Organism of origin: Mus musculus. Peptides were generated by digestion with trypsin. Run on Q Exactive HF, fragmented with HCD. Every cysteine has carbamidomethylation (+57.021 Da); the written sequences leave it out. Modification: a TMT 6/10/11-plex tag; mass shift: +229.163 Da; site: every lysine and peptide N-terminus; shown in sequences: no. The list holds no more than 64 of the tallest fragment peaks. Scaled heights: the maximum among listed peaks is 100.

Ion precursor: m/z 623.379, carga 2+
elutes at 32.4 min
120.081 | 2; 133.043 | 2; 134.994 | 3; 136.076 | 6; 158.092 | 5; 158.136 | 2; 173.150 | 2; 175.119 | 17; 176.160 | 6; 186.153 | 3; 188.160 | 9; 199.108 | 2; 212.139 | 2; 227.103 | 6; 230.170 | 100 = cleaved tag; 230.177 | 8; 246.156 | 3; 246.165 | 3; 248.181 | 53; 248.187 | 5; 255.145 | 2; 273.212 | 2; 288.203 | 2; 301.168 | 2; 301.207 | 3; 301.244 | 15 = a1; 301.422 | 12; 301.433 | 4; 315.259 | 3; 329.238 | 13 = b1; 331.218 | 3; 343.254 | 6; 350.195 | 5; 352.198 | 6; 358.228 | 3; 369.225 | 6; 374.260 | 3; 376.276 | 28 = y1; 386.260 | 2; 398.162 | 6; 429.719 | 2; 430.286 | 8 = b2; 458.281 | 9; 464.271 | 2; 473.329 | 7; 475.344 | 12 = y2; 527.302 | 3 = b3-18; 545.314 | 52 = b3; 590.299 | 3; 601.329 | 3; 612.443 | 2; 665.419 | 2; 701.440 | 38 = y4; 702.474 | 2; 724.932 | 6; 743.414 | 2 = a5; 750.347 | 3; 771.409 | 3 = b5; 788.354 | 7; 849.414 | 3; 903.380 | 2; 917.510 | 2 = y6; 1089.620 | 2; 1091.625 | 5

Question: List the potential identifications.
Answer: VTDPEVK
Match confidence: 90%

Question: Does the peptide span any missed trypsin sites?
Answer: None were missed.

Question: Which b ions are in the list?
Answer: b1, b2, b3 and b5.

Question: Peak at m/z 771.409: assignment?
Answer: m/z 771.409 corresponds to b5, i.e. the first 5 residues (VTDPE), charge 1+.

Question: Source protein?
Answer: Serine/threonine-protein kinase WNK3 (Wnk3, Q80XP9), residues 372 to 378.